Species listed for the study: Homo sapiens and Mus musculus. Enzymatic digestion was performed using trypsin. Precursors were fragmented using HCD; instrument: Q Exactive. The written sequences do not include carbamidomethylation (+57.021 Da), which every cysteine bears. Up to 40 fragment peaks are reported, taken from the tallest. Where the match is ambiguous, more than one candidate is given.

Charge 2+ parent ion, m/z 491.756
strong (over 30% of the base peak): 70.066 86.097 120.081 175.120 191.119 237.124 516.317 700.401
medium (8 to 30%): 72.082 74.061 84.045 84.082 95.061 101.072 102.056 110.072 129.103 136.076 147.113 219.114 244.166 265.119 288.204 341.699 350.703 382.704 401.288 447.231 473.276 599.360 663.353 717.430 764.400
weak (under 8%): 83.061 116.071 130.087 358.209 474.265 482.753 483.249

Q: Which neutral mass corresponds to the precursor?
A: In daltons, 981.497, from (m/z − 1.00728) × 2.

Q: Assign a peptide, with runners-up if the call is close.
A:
1. AFTM[+15.9949]DILR, 99%

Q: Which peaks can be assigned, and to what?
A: 175.120 -> y1, 288.204 -> y2, 401.288 -> y3, 516.317 -> y4, 663.353 -> y5, 764.400 -> y6, 382.704 -> y6^2, 219.114 -> b2, 700.401 -> y6-64, 350.703 -> y6-64^2, 447.231 -> y7-18^2, 191.119 -> a2, 482.753 -> precursor-18^2, 483.249 -> precursor-17^2, 74.061 -> immonium T, 86.097 -> immonium L/I, 120.081 -> immonium F

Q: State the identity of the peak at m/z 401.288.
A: The peak at m/z 401.288 is y3: the last 3 residues (ILR), charge 1+.